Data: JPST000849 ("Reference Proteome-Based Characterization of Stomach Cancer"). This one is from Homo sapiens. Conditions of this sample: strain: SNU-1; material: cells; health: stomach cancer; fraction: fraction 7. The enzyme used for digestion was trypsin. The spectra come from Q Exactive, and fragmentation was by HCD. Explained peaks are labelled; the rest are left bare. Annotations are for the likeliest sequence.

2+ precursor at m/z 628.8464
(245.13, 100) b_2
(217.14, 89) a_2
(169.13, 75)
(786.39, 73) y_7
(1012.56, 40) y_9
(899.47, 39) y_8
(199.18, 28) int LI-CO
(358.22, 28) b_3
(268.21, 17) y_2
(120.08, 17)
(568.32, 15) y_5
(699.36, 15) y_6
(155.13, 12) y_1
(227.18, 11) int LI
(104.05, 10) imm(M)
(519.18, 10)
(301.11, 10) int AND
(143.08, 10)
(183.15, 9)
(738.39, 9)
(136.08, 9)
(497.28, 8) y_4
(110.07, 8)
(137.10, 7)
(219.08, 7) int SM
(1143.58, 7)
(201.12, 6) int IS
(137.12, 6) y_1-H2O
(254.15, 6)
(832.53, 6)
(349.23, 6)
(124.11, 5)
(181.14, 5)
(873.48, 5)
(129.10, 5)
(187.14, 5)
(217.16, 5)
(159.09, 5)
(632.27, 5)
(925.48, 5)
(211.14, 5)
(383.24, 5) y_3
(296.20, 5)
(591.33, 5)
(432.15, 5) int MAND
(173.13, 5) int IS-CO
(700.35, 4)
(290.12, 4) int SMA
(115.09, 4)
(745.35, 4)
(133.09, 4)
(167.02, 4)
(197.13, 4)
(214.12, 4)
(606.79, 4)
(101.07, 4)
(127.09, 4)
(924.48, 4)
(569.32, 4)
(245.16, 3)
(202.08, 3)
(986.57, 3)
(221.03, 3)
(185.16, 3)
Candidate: LMLISMANDLK[+8.0142] 99%
Calculated monoisotopic mass: 1255.6760 Da
Intensity explained: 64%
Cleavages seen: 9 of 10
From protein: Dehydrogenase/reductase SDR family member 7 (DHRS7, Q9Y394)
Species: Homo sapiens
Order taken from the database: L1-M2